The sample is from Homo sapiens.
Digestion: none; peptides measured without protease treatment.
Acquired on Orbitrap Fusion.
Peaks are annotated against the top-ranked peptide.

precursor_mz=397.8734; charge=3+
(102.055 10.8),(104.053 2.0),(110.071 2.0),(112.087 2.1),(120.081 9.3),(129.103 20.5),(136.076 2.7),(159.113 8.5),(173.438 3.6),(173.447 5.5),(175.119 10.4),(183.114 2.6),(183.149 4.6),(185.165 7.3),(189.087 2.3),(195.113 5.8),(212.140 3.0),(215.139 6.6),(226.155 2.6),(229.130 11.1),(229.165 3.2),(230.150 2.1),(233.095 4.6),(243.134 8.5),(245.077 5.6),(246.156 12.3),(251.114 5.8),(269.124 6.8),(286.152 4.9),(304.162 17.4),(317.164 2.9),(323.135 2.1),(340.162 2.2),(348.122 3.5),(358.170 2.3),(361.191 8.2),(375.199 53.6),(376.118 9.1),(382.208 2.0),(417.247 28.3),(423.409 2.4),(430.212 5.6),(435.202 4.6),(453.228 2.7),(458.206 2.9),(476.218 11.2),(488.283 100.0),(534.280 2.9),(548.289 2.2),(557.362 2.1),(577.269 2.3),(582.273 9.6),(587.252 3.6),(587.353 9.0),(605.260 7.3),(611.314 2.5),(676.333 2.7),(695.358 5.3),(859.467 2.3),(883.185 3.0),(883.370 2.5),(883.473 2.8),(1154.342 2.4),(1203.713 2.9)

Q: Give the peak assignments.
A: y2 246.156 | y3 375.199 | y4 488.283 | y5 587.353 | b2 230.150 | b3 361.191 | b4 476.218 | b5 605.260 | y2-NH3 229.130 | y3-NH3 358.170 | b2-H2O 212.140 | b4-H2O 458.206 | b5-H2O 587.252 | a5 577.269 | int. IE-CO 215.139 | int. TM 233.095 | int. IE 243.134 | int. DE 245.077 | int. ER 286.152 | int. TMD 348.122 | int. MDE 376.118 | imm E 102.055 | imm M 104.053 | imm R-NH3 112.087

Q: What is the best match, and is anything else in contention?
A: KTMDEVIERA
Confidence in the match: 0.99

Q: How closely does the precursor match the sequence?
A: The theoretical m/z is 397.8728, which gives an error of +1.5 ppm.